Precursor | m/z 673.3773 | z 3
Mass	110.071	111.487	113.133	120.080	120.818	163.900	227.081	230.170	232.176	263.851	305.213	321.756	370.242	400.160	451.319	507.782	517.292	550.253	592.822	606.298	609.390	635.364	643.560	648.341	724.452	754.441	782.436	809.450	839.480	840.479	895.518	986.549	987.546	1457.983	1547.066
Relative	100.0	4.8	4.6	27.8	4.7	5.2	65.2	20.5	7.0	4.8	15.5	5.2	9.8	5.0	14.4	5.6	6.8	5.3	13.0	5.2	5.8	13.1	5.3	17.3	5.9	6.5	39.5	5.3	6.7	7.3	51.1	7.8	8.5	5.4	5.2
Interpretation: (tmtpro)-SVSGFLHFDTATK(tmtpro)
Assignment confidence: secure
PTMs: a TMTpro tag on the N-terminus and a TMTpro tag on K13
Molecular formula: C80[13C]14H146N18[15N]4O26
Calculated mass: 2017.1130 Da
Error: -1.4 ppm
Backbone bonds with an ion: 7 of 12
Organism: Rattus norvegicus
Stretches of unproven order: S1-G4, T10-T12
What each peak is: {"Imm-H": 110.071, "b6": 895.518, "b5": 782.436, "Imm-F": 120.080, "tag ion": 305.213, "y1": 451.319, "b4": 635.364, "y6 isotope": 987.546, "y6": 986.549, "y5": 839.480, "a5": 754.441, "y4": 724.452, "b7-H2O++": 507.782, "internal-HFD": 400.160}

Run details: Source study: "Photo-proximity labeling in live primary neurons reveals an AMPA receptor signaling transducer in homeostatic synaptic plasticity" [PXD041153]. The sample was obtained from Rattus norvegicus. Proteolysis: trypsin. The data come from Orbitrap Exploris 480. Fragment m/z values are singly charged equivalents where a charge could be assigned, and as recorded otherwise.